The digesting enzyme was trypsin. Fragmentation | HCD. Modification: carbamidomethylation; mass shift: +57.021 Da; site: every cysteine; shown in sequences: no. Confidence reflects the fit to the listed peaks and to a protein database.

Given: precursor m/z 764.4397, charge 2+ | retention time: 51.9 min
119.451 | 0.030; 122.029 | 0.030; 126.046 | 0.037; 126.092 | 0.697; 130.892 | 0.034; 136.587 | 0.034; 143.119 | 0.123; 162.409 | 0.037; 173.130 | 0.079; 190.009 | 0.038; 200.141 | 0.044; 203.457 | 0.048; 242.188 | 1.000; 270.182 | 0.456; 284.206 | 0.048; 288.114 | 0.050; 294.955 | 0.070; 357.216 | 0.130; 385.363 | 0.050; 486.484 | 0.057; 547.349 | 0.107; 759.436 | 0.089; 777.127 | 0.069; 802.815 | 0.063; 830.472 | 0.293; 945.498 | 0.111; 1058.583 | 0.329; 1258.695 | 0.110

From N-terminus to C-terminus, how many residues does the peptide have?
14 residues in total.

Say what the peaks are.
143.119 [a1], 242.188 [a2], 270.182 [b2], 357.216 [b3], 547.349 [y5], 759.436 [y7], 830.472 [y8], 945.498 [y9], 1058.583 [y10], 1258.695 [y12]

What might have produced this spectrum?
[+42.0106]-KVSIIDAPDISSLK [90%] / K[+42.0106]VSIIDAPDISSLK [5%]
Too few site-determining ions to place the modification firmly.

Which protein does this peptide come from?
GTPase IMAP family member 8 (GIMAP8, Q8ND71), residues 297 to 310.

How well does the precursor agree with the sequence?
The m/z should be 764.4351 in theory, so the error is +6.1 ppm.

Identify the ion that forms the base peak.
m/z 242.188: a2, the first 2 residues (KV), charge 1+, minus CO.